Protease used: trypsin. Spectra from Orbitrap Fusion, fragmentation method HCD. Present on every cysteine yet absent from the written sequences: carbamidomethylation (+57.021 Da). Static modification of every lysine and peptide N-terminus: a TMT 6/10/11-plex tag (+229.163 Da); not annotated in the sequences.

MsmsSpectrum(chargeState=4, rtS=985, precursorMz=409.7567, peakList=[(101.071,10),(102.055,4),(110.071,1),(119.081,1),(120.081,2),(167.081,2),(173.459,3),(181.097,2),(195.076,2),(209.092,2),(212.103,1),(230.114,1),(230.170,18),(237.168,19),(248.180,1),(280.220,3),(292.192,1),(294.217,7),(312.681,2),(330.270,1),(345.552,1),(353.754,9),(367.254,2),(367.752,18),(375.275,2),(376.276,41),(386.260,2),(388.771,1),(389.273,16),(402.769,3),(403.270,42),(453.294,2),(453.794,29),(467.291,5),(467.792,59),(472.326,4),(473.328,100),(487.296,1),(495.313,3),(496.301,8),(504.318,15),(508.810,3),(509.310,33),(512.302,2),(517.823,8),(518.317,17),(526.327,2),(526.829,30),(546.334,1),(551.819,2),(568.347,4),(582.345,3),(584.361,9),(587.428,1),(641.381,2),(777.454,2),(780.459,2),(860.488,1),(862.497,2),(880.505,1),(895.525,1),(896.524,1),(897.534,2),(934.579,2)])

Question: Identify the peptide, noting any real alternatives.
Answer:
- KFAETQPK (prob. 99%)

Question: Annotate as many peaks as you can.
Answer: {"y1+ +K": 376.28, "y2+ +P": 473.33, "y2++": 237.17, "b1+ +K": 587.43, "b1++": 294.22, "b2++ +F": 367.75, "b3++ +A": 403.27, "b4+ +E": 934.58, "b4++": 467.79, "b5++ +T": 518.32, "b6++ +Q": 582.35, "y3-NH3+": 584.36, "b5-H2O++": 509.31, "int. TQ-H2O": 212.10, "int. TQ": 230.11, "Q immonium": 101.07, "E immonium": 102.06, "F immonium": 120.08, "whole tag": 230.17}

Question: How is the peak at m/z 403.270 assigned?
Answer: The signal at m/z 403.270 corresponds to b3++, namely the first 3 residues (KFA), charge 2+.

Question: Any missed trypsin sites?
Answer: 1; cleavage was missed after K1.